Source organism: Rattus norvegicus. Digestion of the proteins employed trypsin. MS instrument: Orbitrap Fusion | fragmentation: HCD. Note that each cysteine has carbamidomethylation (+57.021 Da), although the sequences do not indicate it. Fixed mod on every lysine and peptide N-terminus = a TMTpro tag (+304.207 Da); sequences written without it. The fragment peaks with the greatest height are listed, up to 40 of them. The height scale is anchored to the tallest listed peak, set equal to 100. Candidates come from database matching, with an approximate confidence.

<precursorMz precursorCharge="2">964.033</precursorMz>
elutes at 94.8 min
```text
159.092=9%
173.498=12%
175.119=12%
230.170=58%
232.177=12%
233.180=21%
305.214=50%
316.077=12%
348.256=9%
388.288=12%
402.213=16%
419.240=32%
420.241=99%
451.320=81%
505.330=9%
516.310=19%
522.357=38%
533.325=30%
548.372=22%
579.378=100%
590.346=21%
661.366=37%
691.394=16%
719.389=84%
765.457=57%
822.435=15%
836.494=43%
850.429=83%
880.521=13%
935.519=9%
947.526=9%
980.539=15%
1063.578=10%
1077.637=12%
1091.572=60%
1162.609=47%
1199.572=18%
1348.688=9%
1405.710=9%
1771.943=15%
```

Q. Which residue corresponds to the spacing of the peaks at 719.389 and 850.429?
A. A difference of 131.040 is observed; it matches methionine (M), residue mass 131.040.

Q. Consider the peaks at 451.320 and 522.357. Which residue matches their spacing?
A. The spacing comes out at 71.037. That corresponds to alanine (A), residue mass 71.037.

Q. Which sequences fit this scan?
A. DLGEMLQAWGAK
Match probability: 0.99

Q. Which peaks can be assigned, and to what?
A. imm. W (159.09), intact tag (305.21), b1 (420.24), y1 (451.32), a2 (505.33), y2 (522.36), b2 (533.33), y3 (579.38), b3 (590.35), a4 (691.39), b4 (719.39), y4 (765.46), a5 (822.44), y5 (836.49), b5 (850.43), y6-NH3 (947.53), a7 (1063.58), y7 (1077.64), b7 (1091.57), b8 (1162.61), b9 (1348.69), b10 (1405.71)